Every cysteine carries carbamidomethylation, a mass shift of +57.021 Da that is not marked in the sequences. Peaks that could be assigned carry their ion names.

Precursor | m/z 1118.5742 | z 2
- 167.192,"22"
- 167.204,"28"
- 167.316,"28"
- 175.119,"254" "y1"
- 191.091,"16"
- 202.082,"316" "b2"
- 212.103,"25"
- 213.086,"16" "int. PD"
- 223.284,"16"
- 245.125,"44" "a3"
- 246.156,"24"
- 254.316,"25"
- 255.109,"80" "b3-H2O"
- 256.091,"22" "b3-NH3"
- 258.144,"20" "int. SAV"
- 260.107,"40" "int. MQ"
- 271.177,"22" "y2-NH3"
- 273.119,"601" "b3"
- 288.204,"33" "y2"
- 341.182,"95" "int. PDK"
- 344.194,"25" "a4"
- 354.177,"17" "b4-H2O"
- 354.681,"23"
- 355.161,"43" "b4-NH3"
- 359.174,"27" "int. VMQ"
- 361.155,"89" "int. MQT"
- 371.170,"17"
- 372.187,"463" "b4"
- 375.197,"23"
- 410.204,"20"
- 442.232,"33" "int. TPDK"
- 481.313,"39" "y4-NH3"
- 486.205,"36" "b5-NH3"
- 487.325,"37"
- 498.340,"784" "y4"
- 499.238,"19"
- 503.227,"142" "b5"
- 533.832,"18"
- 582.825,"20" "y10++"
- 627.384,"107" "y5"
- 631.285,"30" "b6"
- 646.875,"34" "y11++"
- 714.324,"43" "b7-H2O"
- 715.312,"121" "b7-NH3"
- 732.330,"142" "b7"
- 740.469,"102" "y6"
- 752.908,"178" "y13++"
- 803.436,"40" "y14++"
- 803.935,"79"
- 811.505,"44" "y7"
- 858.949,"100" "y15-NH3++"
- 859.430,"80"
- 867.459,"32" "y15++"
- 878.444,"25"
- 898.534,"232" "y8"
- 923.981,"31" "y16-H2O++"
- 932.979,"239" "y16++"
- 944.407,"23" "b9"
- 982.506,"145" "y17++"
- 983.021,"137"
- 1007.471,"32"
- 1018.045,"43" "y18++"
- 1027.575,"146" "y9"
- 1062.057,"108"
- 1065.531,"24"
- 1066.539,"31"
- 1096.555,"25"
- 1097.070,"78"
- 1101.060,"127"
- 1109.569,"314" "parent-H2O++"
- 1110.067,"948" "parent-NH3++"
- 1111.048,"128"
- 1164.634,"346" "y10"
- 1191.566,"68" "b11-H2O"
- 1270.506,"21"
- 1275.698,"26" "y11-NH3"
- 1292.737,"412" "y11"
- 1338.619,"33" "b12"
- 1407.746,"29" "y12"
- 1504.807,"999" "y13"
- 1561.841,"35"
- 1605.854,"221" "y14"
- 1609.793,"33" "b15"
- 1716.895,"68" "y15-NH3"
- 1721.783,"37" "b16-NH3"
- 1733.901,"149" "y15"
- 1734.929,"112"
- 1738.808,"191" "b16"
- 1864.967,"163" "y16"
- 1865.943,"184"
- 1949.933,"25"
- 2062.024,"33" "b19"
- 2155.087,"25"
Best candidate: NSAVMQTPDKHESALEPLLR
Match probability: 0.99
Other candidates: none in contention
Mods: none
Precursor mass error: +0.9 ppm
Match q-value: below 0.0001
Protein match: BRO1 domain-containing protein (NEMVEDRAFT_v1g181204, A7RRP2)
Position in protein: 49-68
Taxon: Nematostella vectensis
Observed mass: 2235.134 Da

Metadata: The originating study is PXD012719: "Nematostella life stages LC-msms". The specimen is from Nematostella vectensis. The protease here was trypsin. Instrument and fragmentation method: Q Exactive, HCD.